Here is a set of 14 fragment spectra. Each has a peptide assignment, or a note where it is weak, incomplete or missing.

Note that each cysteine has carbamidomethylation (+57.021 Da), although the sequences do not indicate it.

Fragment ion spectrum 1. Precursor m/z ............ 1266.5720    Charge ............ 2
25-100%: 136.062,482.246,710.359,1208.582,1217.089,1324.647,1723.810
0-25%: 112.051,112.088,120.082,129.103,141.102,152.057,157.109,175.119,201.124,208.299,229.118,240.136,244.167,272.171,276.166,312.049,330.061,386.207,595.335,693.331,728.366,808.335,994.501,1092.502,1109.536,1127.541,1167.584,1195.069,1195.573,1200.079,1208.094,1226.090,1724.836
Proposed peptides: {"RQNT[Phospho]LDGQVDGTASTSTNSIETR at M+1": "90%"}
PTMs: phosphorylation on T4; Protein's organism: Neurospora crassa; Precursor neutral mass: 2531.129 Da (M+1 peak)
What each peak is: [(175.119, "y1 +R"), (276.166, "y2 +T"), (1324.647, "y13"), (1723.810, "y17"), (808.335, "b6"), (157.109, "y1-H2O"), (482.246, "b4-H3PO4"), (595.335, "b5-H3PO4"), (710.359, "b6-H3PO4"), (994.501, "b9-H3PO4"), (1109.536, "b10-H3PO4"), (1217.089, "parent-H3PO4^2+"), (201.124, "internal-SI"), (229.118, "internal-LD"), (112.088, "imm(R-NH3)")]

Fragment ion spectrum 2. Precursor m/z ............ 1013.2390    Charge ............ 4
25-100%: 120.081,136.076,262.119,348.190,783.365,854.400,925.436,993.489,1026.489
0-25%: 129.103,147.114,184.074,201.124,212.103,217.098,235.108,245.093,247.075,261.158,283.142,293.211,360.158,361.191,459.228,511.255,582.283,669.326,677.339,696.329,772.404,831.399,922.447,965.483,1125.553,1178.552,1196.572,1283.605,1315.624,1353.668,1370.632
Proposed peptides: {"FNVPSARPGGANNAPGGALGTDFYSFLSSAVTAASNAYSNK at M+1": "90%"}
PTMs: none; Precursor neutral mass: 4048.927 Da (M+1 peak)
What each peak is: [(147.114, "y1 +K"), (261.158, "y2 +N"), (348.190, "y3 +S"), (511.255, "y4 +Y"), (582.283, "y5 +A"), (696.329, "y6 +N"), (783.365, "y7 +S"), (854.400, "y8 +A"), (925.436, "y9 +A"), (1026.489, "y10 +T"), (1125.553, "y11 +V"), (1196.572, "y12 +A"), (1283.605, "y13 +S"), (1370.632, "y14 +S"), (262.119, "b2 +FN"), (361.191, "b3 +V"), (772.404, "b7"), (1353.668, "b14"), (677.339, "b14^2+"), (129.103, "y1-H2O"), (245.093, "b2-NH3"), (965.483, "b10-H2O"), (201.124, "internal-LS"), (212.103, "internal-PGG"), (217.098, "internal-SF-H2O"), (235.108, "internal-SF"), (283.142, "internal-NAP"), (120.081, "imm(F)"), (136.076, "imm(Y)")]

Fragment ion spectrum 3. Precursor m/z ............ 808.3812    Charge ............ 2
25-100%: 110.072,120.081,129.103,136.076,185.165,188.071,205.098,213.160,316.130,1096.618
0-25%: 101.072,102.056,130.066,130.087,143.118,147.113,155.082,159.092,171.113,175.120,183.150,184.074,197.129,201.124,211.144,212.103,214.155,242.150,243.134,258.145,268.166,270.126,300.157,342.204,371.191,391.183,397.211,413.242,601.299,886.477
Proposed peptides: {"LVEAVGGGGCGGPGLEW at M+1": "90%"}
PTMs: only the fixed ones; Protein's organism: Neurospora crassa; Precursor neutral mass: 1614.748 Da (M+1 peak)
What each peak is: [(205.098, "y1 +W"), (601.299, "y5"), (213.160, "b2 +LV"), (342.204, "b3 +E"), (413.242, "b4 +A"), (316.130, "y2-H2O"), (185.165, "a2"), (212.103, "internal-GGP"), (268.166, "internal-PGL"), (300.157, "internal-VEA"), (397.211, "internal-PGLE"), (102.056, "imm(E)"), (159.092, "imm(W)")]

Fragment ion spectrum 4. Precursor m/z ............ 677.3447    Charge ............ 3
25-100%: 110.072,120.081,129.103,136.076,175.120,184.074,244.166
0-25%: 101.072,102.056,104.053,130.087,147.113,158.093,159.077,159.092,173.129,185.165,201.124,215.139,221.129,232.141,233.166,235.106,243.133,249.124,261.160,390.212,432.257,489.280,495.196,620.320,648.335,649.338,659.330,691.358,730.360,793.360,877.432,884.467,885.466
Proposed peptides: {"IEDFVKFDTGAIAMVTGGR at M+3": "90%"}
PTMs: none; Protein's organism: Neurospora crassa; Precursor neutral mass: 2029.012 Da (M+3 peak)
What each peak is: [(175.120, "y1 +R"), (232.141, "y2 +G"), (390.212, "y4 +TG"), (489.280, "y5 +V"), (620.320, "y6 +M"), (691.358, "y7 +A"), (243.133, "b2 +IE"), (158.093, "y1-NH3"), (215.139, "a2"), (102.056, "imm(E)"), (104.053, "imm(M)"), (120.081, "imm(F)")]

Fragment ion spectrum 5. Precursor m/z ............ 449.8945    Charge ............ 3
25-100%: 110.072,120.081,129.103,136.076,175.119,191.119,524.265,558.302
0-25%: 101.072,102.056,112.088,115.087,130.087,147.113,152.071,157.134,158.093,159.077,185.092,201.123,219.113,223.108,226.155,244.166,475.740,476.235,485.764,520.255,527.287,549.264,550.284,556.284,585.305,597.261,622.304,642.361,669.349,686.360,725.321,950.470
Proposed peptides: {"IADPPKQGYSDR at M+1": "90%"}
PTMs: none; Protein's organism: Neurospora crassa; Precursor neutral mass: 1346.662 Da (M+1 peak)
What each peak is: [(175.119, "y1 +R"), (597.261, "y5"), (725.321, "y6 +Q"), (950.470, "y8 +PK"), (475.740, "y8^2+"), (524.265, "y9^2+ +P"), (158.093, "y1-NH3"), (157.134, "a2"), (101.072, "imm(Q)"), (112.088, "imm(R-NH3)"), (136.076, "imm(Y)")]

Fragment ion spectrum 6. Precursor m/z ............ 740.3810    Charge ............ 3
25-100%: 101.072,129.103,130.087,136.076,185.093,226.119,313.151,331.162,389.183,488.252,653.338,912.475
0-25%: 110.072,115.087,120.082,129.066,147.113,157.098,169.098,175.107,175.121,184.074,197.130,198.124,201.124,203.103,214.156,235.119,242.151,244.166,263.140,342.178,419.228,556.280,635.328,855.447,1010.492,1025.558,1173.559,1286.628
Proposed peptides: {"TTQIPQYVLYDELPHTNGK at M+2": "98%"}
PTMs: none; Protein's organism: Neurospora crassa; Precursor neutral mass: 2218.121 Da (M+2 peak)
What each peak is: [(147.113, "y1 +K"), (419.228, "y4 +TNG"), (556.280, "y5 +H"), (653.338, "y6 +P"), (1010.492, "y9 +DEL"), (1173.559, "y10 +Y"), (203.103, "b2 +TT"), (331.162, "b3 +Q"), (129.103, "y1-H2O"), (130.087, "y1-NH3"), (635.328, "y6-H2O"), (185.093, "b2-H2O"), (313.151, "b3-H2O"), (175.107, "a2"), (198.124, "internal-PQ-CO"), (214.156, "internal-QI-CO"), (226.119, "internal-PQ"), (235.119, "internal-PH"), (242.151, "internal-QI"), (263.140, "internal-YV"), (389.183, "internal-PQY"), (488.252, "internal-PQYV"), (101.072, "imm(Q)"), (110.072, "imm(H)"), (136.076, "imm(Y)")]

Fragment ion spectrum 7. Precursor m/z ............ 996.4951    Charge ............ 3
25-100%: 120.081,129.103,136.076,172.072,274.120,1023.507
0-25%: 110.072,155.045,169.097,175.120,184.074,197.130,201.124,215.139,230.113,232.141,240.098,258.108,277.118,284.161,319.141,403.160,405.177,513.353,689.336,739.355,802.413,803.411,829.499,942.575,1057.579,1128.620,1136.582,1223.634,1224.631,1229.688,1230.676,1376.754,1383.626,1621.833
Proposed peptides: {"GNFEQYGLTQNLGGMFTADLTNTPIRK at M+1": "75%", "GNFEQYGLTQN[Deamidated]LGGMFTADLTNTPIRK": "10%"}
Protein's organism: Neurospora crassa; Precursor neutral mass: 2986.463 Da (M+1 peak)
What each peak is for the first candidate: [(513.353, "y4"), (829.499, "y7 +TNT"), (942.575, "y8 +L"), (1229.688, "y11 +TAD"), (1376.754, "y12 +F"), (1621.833, "y15 +GGM"), (172.072, "b2 +GN"), (319.141, "b3 +F"), (129.103, "y1-H2O"), (802.413, "y15-H2O^2+"), (155.045, "b2-NH3"), (197.130, "internal-LT-H2O"), (215.139, "internal-LT"), (230.113, "internal-TQ"), (240.098, "internal-EQ-H2O"), (258.108, "internal-EQ"), (277.118, "internal-FE"), (405.177, "internal-FEQ"), (120.081, "imm(F)"), (136.076, "imm(Y)")]

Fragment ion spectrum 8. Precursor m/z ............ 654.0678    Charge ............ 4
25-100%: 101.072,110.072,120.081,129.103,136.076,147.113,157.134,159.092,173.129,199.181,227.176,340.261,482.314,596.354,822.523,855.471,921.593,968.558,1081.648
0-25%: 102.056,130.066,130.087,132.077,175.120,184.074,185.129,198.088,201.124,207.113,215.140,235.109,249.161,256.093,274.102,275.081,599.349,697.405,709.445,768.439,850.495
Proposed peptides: {"NCTSFVVTDEHLIYTTSNHFVK at M+1": "45%"}
Precursor neutral mass: 2612.242 Da (M+1 peak)
What each peak is: [(147.113, "y1 +K"), (275.081, "b2 +NC"), (129.103, "y1-H2O"), (130.087, "y1-NH3"), (102.056, "imm(E)"), (110.072, "imm(H)"), (120.081, "imm(F)"), (136.076, "imm(Y)")]

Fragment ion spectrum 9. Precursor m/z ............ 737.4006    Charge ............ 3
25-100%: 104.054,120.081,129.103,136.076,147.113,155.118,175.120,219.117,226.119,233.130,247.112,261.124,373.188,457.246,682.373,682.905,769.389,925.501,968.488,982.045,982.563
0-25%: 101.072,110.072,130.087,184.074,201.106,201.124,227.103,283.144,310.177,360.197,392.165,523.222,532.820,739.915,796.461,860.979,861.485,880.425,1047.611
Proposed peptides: {"M[Oxidation]VLEELDWLPSPNRPLKR at M+1": "90%"}
PTMs: oxidation on M1; Protein's organism: Neurospora crassa; Precursor neutral mass: 2209.180 Da (M+1 peak)
What each peak is: [(175.120, "y1 +R"), (532.820, "y9^2+"), (739.915, "y12^2+ +DWL"), (796.461, "y13^2+ +L"), (860.979, "y14^2+ +E"), (925.501, "y15^2+ +E"), (982.045, "y16^2+ +L"), (247.112, "b2 +M[Oxidation]V"), (360.197, "b3 +L"), (1047.611, "y9-NH3"), (219.117, "a2"), (104.054, "imm(M)"), (861.485, "y14^2+ isotope")]

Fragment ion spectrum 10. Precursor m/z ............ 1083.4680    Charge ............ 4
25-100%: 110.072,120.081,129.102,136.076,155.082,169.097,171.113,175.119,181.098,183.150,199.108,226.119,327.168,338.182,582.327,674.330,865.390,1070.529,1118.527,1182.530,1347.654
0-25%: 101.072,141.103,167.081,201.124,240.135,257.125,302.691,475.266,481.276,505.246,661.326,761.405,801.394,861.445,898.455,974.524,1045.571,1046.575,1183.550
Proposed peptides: {"GVSYS[Phospho]PTSLGEDAYS[Phospho]PTAMDPIASHWTPSHQHSNSLGQR at M+2": "10%", "GVS[Phospho]YSPTSLGEDAYS[Phospho]PTAMDPIASHWTPSHQHSNSLGQR at M+2": "10%", "GVS[Phospho]YS[Phospho]PTSLGEDAYSPTAMDPIASHWTPSHQHSNSLGQR at M+2": "10%"}
Precursor neutral mass: 4329.843 Da (M+2 peak)
What each peak is for the first candidate: [(175.119, "y1 +R"), (898.455, "y8"), (1347.654, "y12"), (674.330, "y12^2+"), (1070.529, "y19^2+"), (505.246, "y9-NH3^2+"), (226.119, "b3-H2O"), (129.102, "a2"), (101.072, "imm(Q)"), (110.072, "imm(H)"), (136.076, "imm(Y)")]

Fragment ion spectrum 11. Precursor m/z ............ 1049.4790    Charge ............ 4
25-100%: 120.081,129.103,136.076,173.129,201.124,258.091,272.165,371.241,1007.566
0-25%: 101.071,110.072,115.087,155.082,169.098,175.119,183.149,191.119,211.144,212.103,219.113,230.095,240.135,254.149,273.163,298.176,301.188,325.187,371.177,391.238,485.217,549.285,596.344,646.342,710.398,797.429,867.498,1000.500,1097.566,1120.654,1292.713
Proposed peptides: {"QSVHQDAFDVHS[Phospho]PTGEIPMQNFQNGGPPPPPVASSWEK at M+2": "45%", "QS[Phospho]VHQDAFDVHSPTGEIPMQNFQNGGPPPPPVASSWEK at M+2": "5%", "QSVHQDAFDVHSPT[Phospho]GEIPMQNFQNGGPPPPPVASSWEK at M+2": "5%"}
Precursor neutral mass: 4193.887 Da (M+2 peak)
What each peak is for the first candidate: [(1000.500, "y9"), (1097.566, "y10 +P"), (549.285, "y10^2+"), (646.342, "y12^2+ +PP"), (129.103, "y1-H2O"), (101.071, "a1"), (110.072, "imm(H)"), (120.081, "imm(F)")]

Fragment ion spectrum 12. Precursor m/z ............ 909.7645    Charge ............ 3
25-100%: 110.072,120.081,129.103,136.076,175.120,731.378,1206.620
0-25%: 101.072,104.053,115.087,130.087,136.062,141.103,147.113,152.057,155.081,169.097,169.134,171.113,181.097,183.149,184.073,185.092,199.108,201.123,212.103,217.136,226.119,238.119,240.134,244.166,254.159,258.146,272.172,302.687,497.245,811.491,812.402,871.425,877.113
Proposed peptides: {"SRSELFAASSAVHPTTATT[Phospho]PPTMSAK at M+1": "20%", "SRSELFAASSAVHPTTAT[Phospho]TPPTMSAK at M+1": "5%", "S[Phospho]RSELFAASSAVHPTTATTPPTMSAK at M+1": "5%", "SRSELFAASSAVHPT[Phospho]TATTPPTMSAK at M+1": "5%"}
Precursor neutral mass: 2726.272 Da (M+1 peak)
What each peak is for the first candidate: [(147.113, "y1 +K"), (731.378, "y7"), (1206.620, "b12"), (129.103, "y1-H2O"), (130.087, "y1-NH3"), (201.123, "y2-NH3"), (240.134, "internal-SAV-H2O"), (258.146, "internal-SAV"), (104.053, "imm(M)"), (110.072, "imm(H)"), (120.081, "imm(F)")]

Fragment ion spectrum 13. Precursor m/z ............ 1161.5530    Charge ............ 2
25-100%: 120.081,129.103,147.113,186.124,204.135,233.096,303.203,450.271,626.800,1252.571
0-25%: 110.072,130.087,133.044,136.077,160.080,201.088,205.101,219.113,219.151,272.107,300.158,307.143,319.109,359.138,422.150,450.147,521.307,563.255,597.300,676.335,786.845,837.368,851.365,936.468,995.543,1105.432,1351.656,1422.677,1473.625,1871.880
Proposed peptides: {"MTGCPNGCARPWLAEVAFVGK at M+1": "99%"}
PTMs: only the fixed ones; Protein's organism: Neurospora crassa; Precursor neutral mass: 2321.091 Da (M+1 peak)
What each peak is: [(147.113, "y1 +K"), (204.135, "y2 +G"), (303.203, "y3 +V"), (450.271, "y4 +F"), (521.307, "y5 +A"), (936.468, "y17^2+"), (233.096, "b2 +MT"), (450.147, "b4 +GC"), (1105.432, "b10"), (786.845, "b14^2+"), (851.365, "b15^2+ +E"), (129.103, "y1-H2O"), (130.087, "y1-NH3"), (186.124, "y2-H2O"), (272.107, "b3-H2O"), (205.101, "a2"), (422.150, "a4"), (201.088, "internal-AE"), (219.113, "internal-AF"), (319.109, "internal-TGC"), (597.300, "internal-PWLAE"), (120.081, "imm(F)"), (133.044, "imm(C(cam))")]

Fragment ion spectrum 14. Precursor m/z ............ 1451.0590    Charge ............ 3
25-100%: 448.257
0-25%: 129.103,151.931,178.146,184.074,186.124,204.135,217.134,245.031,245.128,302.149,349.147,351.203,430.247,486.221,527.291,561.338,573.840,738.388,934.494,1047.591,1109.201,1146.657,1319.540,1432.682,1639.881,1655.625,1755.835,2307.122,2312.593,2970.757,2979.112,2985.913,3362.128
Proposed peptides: {"AAIRDPNPVIVLEN[Deamidated]ELMYGQVFPMSEAAQKDDFVIPFGK at M+1": "30%", "AAIRDPNPVIVLENELMYGQVFPMSEAAQKDDFVIPFGK at M+2": "15%", "AAIRDPNPVIVLENELMYGQ[Deamidated]VFPMSEAAQKDDFVIPFGK at M+1": "5%", "AAIRDPNPVIVLENELMYGQVFPMSEAAQ[Deamidated]KDDFVIPFGK at M+1": "5%"}
Precursor neutral mass: 4350.155 Da (M+1 peak)
What each peak is for the first candidate: [(204.135, "y2 +GK"), (351.203, "y3 +F"), (448.257, "y4 +P"), (561.338, "y5 +I"), (527.291, "b5"), (738.388, "b7 +PN"), (934.494, "b9 +PV"), (1047.591, "b10 +I"), (1146.657, "b11 +V"), (573.840, "b11^2+"), (129.103, "y1-H2O"), (186.124, "y2-H2O"), (430.247, "y4-H2O"), (217.134, "internal-FP-CO"), (245.128, "internal-FP"), (302.149, "internal-PFG"), (349.147, "internal-YGQ")]

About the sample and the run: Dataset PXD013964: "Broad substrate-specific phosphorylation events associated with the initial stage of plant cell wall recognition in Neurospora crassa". Species of origin: Neurospora crassa. Proteins were digested with trypsin. Source instrument: Q Exactive.